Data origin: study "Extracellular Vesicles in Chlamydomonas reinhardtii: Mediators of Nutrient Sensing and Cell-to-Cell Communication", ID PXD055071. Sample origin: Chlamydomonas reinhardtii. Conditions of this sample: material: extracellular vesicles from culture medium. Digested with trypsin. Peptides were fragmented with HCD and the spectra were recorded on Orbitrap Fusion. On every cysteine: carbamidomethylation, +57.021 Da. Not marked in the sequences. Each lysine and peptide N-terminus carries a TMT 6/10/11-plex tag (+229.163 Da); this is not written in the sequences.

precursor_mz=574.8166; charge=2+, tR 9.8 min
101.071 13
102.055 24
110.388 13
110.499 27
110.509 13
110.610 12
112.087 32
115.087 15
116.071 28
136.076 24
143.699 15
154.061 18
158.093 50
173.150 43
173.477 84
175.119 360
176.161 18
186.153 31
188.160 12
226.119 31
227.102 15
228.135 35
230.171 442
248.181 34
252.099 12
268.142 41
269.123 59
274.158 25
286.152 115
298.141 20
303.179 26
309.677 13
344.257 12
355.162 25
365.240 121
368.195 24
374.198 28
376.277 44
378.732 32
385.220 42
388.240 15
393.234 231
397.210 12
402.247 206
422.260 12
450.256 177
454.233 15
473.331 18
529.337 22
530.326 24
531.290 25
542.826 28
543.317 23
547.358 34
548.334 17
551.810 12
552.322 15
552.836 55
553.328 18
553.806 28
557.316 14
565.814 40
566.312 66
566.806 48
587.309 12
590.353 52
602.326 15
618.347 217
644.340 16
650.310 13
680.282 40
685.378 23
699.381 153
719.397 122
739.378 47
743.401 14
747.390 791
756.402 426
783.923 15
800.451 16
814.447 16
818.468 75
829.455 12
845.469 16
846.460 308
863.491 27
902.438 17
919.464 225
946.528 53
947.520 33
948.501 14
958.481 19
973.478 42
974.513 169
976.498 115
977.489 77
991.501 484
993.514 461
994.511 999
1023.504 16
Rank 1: YGPAEVQR (99%)
Molecular formula: C48[13C]4H82N13[15N]O15
Calculated monoisotopic mass: 1147.6189 Da
Cleavages seen: 7 of 7
Taxon: Chlamydomonas reinhardtii
Order taken from the database: none
Assignments: 175.119 y1, 303.179 y2, 402.247 y3, 531.290 y4, 602.326 y5, 699.381 y6, 756.402 y7, 393.234 b1, 450.256 b2, 618.347 b4, 747.390 b5, 846.460 b6, 974.513 b7, 158.093 y1-NH3, 286.152 y2-NH3, 385.220 y3-NH3, 739.378 y7-NH3, 365.240 a1, 422.260 a2, 590.353 a4, 719.397 a5, 818.468 a6, 946.528 a7, 565.814 precursor-H2O++, 226.119 int(GPA), 228.135 int(VQ), 298.141 int(PAE), 355.162 int(GPAE), 397.210 int(PAEV), 101.071 Imm-Q, 102.055 Imm-E, 112.087 Imm-R-NH3, 136.076 Imm-Y, 230.171 cleaved tag